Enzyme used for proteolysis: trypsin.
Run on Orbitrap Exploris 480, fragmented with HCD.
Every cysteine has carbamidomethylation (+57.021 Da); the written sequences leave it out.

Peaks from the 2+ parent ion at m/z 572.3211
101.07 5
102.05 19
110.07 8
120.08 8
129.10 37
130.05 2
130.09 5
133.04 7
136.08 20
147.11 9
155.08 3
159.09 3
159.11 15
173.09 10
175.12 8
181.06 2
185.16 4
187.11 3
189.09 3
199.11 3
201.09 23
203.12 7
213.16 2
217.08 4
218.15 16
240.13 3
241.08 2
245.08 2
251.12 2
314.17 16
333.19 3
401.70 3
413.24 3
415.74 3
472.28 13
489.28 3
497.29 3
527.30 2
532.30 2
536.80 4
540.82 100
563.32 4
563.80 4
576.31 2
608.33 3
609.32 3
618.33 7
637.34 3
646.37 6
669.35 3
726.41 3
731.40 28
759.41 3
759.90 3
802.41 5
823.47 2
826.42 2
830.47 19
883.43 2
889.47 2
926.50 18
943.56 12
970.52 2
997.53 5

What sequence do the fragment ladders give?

The precursor ion at m/z 572.3211 carries charge 2+, so its neutral mass is 1142.628 Da.

y ions: C-terminus first, starting mass water plus a proton (19.018):
y1 147.11: +128.09 = K
y2 218.15: +71.04 = A
y4 489.28: +271.13 = a gap that fits D + R (order open)
y5 618.33: +129.05 = E
y6 731.40: +113.07 = L/I
y7 830.47: +99.07 = V
y8 943.56: +113.09 = L/I
Delta (MH+ - last y): 200.07 = a gap that fits A + E (order open)

b ions read from the N-terminal end; the starting point is a proton (1.007):
b2 201.09: +200.08 = a gap that fits A + E (order open)
b3 314.17: +113.08 = L/I
b4 413.24: +99.07 = V
b(n) 926.50: +513.26 = an unassigned stretch
b(n) 997.53: +71.03 = A
The gap from the last b ion to the whole peptide (MH+, less water) is 128.09, which corresponds to K

From these steps alone: [200.08 Da]LVLE[271.13 Da]AK. Read L as L or I.

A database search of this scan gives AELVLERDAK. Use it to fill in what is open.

- AE: calculated 200.080, observed 200.08
- RD: calculated 271.128, observed 271.13
The whole peptide comes to 1142.630 Da, against 1142.628 measured.

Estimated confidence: very strong
Fragment annotation:
y1-H2O	129.10
y6	731.40
b2	201.09
y7	830.47
E immonium	102.05
b8	926.50
b3	314.17
y2	218.15
y8 2+	472.28
y8	943.56
a2	173.09
y1	147.11
y5	618.33
y1-NH3	130.09
b9	997.53
y9 2+	536.80
p-H2O 2+	563.32
b4	413.24
y7 2+	415.74
y4	489.28